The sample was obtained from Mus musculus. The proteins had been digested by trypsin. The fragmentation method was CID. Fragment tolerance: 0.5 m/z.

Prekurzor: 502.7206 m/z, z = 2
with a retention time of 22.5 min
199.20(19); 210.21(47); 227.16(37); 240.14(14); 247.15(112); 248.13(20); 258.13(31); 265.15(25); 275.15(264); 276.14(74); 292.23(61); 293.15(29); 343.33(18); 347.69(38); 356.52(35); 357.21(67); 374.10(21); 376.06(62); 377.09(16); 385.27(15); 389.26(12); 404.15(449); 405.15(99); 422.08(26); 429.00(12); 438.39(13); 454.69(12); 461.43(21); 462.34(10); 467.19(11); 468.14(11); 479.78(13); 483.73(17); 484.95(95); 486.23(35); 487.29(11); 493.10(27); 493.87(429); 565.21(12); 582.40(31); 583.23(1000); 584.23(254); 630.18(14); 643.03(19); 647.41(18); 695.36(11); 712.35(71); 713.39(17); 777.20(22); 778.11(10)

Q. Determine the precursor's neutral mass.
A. 1003.427 Da, where the mass equals 2 times (m/z − 1.00728).

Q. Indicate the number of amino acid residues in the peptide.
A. Peptide length = 8 residues.

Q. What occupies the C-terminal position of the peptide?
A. Residue: lysine (K).

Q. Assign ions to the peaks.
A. y(2) +GK[Label:13C(6)] at 210.21 | y(3) +M[Oxidation] at 357.21 | y(4) +E at 486.23 | y(5) +P at 583.23 | y(5)++ at 292.23 | y(6) +E at 712.35 | b(2) +EY at 293.15 | b(3) +E at 422.08 | y(6)-H2O++ at 347.69 | b(2)-H2O at 275.15 | b(3)-H2O at 404.15 | b(6)-H2O at 777.20 | a(2) at 265.15 | prec-H2O++ at 493.87 | b(3)-H2O M+1 at 405.15 | y(4) M+1 at 487.29 | y(5) M+1 at 584.23 | y(6) M+1 at 713.39 | b(6)-H2O M+1 at 778.11

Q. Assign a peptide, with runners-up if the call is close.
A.
1) EYEPEM[Oxidation]GK[Label:13C(6)], near certain

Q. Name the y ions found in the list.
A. y2, y3, y4, y5 and y6.

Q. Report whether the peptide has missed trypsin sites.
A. There are none.